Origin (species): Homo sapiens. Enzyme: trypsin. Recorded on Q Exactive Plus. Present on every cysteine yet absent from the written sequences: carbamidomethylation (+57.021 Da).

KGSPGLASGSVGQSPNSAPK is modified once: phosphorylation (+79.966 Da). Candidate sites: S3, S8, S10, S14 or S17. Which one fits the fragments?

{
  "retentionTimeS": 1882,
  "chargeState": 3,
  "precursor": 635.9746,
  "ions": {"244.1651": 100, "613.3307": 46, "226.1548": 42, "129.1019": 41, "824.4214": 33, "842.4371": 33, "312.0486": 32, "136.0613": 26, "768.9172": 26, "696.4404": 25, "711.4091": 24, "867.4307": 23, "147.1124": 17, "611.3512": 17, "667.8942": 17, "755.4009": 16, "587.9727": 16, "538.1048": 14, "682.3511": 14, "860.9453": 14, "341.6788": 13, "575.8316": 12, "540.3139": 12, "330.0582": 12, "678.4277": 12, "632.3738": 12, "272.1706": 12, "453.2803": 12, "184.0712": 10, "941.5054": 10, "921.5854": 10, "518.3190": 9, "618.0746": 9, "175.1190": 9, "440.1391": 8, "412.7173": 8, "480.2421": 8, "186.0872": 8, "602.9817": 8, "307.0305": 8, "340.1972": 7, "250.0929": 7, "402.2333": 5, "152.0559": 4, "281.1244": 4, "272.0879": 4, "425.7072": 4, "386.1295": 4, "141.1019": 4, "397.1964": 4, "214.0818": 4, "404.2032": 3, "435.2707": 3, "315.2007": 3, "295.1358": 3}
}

Checked against y4 at 402.2333 and y6 at 613.3307: S14 fits, no fit for S17. Evidence: b10 at 842.4371 and b11 at 941.5054. Fits S14. Does not fit S10. Looking at b9 at 755.4009, b10 at 842.4371 and b11 at 941.5054, the match is with S14, not with S8. Site = S14; peptide = KGSPGLASGSVGQS[+79.9663]PNSAPK.

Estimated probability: 0.99
What each peak is:
mz,ion
244.1651,y2
613.3307,y6
226.1548,y2-H2O
129.1019,y1-H2O
824.4214,b10-H2O
842.4371,b10
867.4307,y9-H3PO4
147.1124,y1
611.3512,b7
755.4009,b9
682.3511,y7-H3PO4
341.6788,y7-H3PO4²⁺
540.3139,b6
941.5054,b11
412.7173,b10-H2O²⁺
186.0872,internal GQ
402.2333,y4
315.2007,y3